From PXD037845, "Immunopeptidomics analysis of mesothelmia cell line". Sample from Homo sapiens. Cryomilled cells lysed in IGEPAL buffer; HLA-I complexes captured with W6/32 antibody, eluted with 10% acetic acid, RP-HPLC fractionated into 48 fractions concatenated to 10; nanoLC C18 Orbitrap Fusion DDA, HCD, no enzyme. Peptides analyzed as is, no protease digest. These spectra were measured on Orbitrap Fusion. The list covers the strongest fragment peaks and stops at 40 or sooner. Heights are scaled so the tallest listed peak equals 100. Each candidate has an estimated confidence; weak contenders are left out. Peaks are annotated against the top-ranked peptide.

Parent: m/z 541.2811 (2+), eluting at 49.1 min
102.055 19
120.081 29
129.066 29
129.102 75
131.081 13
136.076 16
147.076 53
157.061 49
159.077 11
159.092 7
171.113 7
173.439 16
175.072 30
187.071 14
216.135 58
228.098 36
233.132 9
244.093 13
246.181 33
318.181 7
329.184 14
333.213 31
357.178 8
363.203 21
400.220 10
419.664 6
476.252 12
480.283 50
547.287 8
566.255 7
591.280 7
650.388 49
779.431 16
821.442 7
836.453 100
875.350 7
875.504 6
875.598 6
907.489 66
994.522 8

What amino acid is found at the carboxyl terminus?
Valine, written V.

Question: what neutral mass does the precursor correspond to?
1080.548 Da, obtained as 2 × (m/z − 1.00728).

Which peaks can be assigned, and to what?
246.181 = y2; 333.213 = y3; 480.283 = y4; 650.388 = y6; 779.431 = y7; 836.453 = y8; 907.489 = y9; 994.522 = y10; 175.072 = b2; 157.061 = b2-H2O; 228.098 = b3-H2O; 147.076 = a2; 129.066 = int AG; 131.081 = int SA-CO; 159.077 = int SA; 171.113 = int GL; 187.071 = int GE; 216.135 = int SK; 244.093 = int GEG; 318.181 = int GLF; 357.178 = int GEGL; 363.203 = int FSK; 102.055 = imm. E; 120.081 = imm. F

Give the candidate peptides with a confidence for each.
1. SSAGEGLFSKV (confident)

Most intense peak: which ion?
m/z 836.453 is due to y8, that is, the last 8 residues (GEGLFSKV), charge 1+.

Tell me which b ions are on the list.
b2.

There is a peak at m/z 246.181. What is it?
m/z 246.181, ion y2, the last 2 residues (KV), charge 1+.

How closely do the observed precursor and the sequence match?
With a calculated m/z of 541.2798, the error comes to +2.3 ppm.